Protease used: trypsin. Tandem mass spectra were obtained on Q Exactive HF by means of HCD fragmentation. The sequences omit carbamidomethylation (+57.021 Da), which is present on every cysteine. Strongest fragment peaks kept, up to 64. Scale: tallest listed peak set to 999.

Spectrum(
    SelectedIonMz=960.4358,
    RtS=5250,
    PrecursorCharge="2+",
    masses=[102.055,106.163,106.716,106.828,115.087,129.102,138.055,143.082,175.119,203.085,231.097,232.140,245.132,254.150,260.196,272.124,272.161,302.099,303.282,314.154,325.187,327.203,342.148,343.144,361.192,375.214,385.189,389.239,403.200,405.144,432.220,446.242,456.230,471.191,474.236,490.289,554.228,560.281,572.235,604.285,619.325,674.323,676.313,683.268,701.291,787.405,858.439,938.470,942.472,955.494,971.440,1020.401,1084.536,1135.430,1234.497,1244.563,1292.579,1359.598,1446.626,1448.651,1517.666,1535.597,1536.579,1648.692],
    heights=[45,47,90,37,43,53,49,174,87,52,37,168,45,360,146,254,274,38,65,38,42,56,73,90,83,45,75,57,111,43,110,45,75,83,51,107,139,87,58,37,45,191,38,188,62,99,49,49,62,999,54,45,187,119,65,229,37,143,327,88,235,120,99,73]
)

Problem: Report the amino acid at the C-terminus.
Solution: R, arginine.

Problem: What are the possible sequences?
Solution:
1. ASIMASDCEPALNQAEGR, high

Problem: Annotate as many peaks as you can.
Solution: 175.119 = y1, 232.140 = y2, 432.220 = y4, 560.281 = y5, 674.323 = y6, 787.405 = y7, 858.439 = y8, 955.494 = y9, 1084.536 = y10, 1244.563 = y11, 1359.598 = y12, 1446.626 = y13, 1517.666 = y14, 1648.692 = y15, 272.161 = b3, 403.200 = b4, 474.236 = b5, 938.470 = y9-NH3, 254.150 = b3-H2O, 385.189 = b4-H2O, 456.230 = b5-H2O, 446.242 = a5, 203.085 = MA internal, 245.132 = IM internal, 405.144 = MASD internal, 102.055 = Imm-E